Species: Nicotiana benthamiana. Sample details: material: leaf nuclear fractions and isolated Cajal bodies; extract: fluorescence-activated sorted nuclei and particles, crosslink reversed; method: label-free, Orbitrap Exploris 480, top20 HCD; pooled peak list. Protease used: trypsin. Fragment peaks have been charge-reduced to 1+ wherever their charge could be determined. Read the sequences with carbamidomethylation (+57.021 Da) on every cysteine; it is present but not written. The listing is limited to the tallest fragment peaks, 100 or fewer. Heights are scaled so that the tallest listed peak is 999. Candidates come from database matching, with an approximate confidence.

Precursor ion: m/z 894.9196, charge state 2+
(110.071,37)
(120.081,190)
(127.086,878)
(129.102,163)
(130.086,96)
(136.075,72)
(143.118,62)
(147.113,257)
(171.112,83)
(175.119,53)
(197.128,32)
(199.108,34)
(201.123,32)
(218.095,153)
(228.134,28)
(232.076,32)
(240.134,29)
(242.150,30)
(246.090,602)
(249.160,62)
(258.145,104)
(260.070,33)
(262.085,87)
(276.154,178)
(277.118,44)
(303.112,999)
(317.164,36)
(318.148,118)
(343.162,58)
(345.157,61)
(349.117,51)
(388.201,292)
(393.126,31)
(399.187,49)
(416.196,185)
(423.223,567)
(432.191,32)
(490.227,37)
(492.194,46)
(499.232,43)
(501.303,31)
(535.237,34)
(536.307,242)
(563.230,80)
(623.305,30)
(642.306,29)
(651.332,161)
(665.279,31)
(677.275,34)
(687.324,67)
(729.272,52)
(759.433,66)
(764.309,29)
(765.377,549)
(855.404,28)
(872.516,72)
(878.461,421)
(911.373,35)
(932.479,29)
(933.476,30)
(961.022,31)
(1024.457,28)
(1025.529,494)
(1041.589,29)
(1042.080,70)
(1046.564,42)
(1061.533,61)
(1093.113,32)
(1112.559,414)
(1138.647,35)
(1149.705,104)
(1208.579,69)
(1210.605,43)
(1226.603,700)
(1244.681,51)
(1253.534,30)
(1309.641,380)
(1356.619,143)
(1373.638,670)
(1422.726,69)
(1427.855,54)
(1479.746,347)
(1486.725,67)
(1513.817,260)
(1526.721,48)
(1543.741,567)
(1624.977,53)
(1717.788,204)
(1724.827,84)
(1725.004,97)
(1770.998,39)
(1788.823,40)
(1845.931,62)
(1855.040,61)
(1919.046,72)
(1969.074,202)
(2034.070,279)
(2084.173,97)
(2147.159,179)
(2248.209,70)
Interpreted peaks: 147.113 is y1 +K; 276.154 is y2 +E; 423.223 is y3 +F; 536.307 is y4 +I; 651.332 is y5 +D; 765.377 is y6 +N; 878.461 is y7 +I; 1025.529 is y8 +F; 1112.559 is y9 +S; 1226.603 is y10 +N; 1373.638 is y11 +M[+15.9949]; 687.324 is y11++; 1486.725 is y12 +I; 1543.741 is y13 +G; 246.090 is b2 +[+43.0058]-AM; 303.112 is b3 +G; 416.196 is b4 +I; 563.230 is b5 +M[+15.9949]; 677.275 is b6 +N; 764.309 is b7 +S; 911.373 is b8 +F; 1024.457 is b9 +I; 1253.534 is b11 +ND; 129.102 is y1-H2O; 130.086 is y1-NH3; 258.145 is y2-H2O; 1309.641 is y11-CH4SO; 1356.619 is y11-NH3; 1422.726 is y12-CH4SO; 1479.746 is y13-CH4SO; 1526.721 is y13-NH3; 499.232 is b5-CH4SO; 218.095 is a2; 388.201 is a4; 535.237 is a5; 1788.823 is parent; 143.118 is GI-CO internal; 171.112 is GI internal; 228.134 is IN internal; 262.085 is M[+15.9949]N internal; 277.118 is FE internal; 318.148 is GIM[+15.9949] internal; 343.162 is IND internal; 349.117 is M[+15.9949]NS internal; 432.191 is GIM[+15.9949]N internal; 490.227 is FIND internal; 120.081 is immonium F
What it could be:
#1 [+43.0058]-AMGIM[+15.9949]NSFINDIFEK (50%)
Neutral mass: 1787.825 Da